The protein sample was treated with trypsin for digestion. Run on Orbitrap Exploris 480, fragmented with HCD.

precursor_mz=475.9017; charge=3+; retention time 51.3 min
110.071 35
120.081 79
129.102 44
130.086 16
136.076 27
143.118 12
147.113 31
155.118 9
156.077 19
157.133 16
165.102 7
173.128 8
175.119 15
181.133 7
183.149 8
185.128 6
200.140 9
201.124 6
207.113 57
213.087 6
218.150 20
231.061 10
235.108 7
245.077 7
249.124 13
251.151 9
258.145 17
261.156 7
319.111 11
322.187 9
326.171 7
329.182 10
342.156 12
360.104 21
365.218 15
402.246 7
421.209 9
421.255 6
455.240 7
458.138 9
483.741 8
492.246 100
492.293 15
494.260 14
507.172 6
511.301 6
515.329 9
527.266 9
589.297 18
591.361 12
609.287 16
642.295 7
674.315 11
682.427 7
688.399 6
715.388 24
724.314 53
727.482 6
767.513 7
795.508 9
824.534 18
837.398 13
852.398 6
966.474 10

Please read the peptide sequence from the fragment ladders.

For the precursor at m/z 475.9017 in charge state 3+, the neutral mass is 1424.683 Da.

Reading the y ions from the C-terminus, with water plus a proton (19.018) as the start:
y1 147.113: +128.095 = K
y2 218.150: +71.037 = A
y3 365.218: +147.068 = F
y4 494.260: +129.042 = E
y5 609.287: +115.027 = D
y6 724.314: +115.027 = D
y7 837.398: +113.084 = L/I
What remains between the final y ion and the whole peptide (MH+)? 588.29 = an unread stretch

b series | from N-terminus | start H+ (1.007):
b2 258.145: +257.138 = a mass that would fit E + K, or R + T
b3 421.209: +163.064 = Y
b4 492.246: +71.037 = A
b5 589.297: +97.051 = P

These steps get as far as (257.138 Da)YAPLDDEFAK, leaving the gaps open. Read L as L or I.

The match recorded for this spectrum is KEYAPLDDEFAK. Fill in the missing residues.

The gap of 257.138 is KE, calculated 257.138.
Total: 1424.682 Da calculated, 1424.683 Da from the precursor.

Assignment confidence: confident
Identified fragments: 147.113: y1 +K, 218.150: y2 +A, 365.218: y3 +F, 494.260: y4 +E, 609.287: y5 +D, 724.314: y6 +D, 837.398: y7 +L, 258.145: b2 +KE, 421.209: b3 +Y, 492.246: b4 +A, 589.297: b5 +P, 129.102: y1-18, 130.086: y1-17, 200.140: y2-18, 201.124: y2-17, 207.113: internal-YA-28, 231.061: internal-DD, 235.108: internal-YA, 245.077: internal-DE, 326.171: internal-PLD, 360.104: internal-DDE, 507.172: internal-DDEF, 120.081: imm. F, 136.076: imm. Y